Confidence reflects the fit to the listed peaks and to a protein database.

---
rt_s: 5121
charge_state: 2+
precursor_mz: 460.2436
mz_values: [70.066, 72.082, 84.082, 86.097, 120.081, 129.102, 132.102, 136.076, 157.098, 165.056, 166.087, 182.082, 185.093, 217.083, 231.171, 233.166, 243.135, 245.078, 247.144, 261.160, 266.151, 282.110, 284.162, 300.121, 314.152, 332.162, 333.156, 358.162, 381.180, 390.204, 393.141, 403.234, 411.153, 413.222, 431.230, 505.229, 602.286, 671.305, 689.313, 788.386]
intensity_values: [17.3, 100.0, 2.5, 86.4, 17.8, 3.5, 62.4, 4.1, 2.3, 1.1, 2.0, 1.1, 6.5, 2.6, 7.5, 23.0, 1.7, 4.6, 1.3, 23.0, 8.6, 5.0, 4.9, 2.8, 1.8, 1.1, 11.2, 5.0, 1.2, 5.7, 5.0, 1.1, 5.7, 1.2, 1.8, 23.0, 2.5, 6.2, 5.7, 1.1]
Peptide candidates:
#1 FLEDPSVL [99%]
Modified residues: none | Calculated monoisotopic mass: 918.4698 Da | Mass error: +3.0 ppm | Explained intensity: 90% | Cleavages seen: 6 of 7 | Protein's organism: Homo sapiens | Order not shown by the fragments: F1-L2
Labelled peaks: y1 +L 132.102; y2 +V 231.171; b2 +FL 261.160; b3 +E 390.204; b4 +D 505.229; b5 +P 602.286; b6 +S 689.313; b7 +V 788.386; b6-H2O 671.305; a2 233.166; internal PS-CO 157.098; internal PS 185.093; internal ED-CO 217.083; internal LE 243.135; internal ED 245.078; internal PSV-H2O 266.151; internal DPS-H2O 282.110; internal PSV 284.162; internal DPS 300.121; internal LED 358.162; immonium P 70.066; immonium V 72.082; immonium L/I 86.097; immonium F 120.081

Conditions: Organism(s): Homo sapiens. Conditions of this sample: extract: MHC class I immunoprecipitated peptides. The samples were not digested with a protease. Analysis was carried out on orbitrap.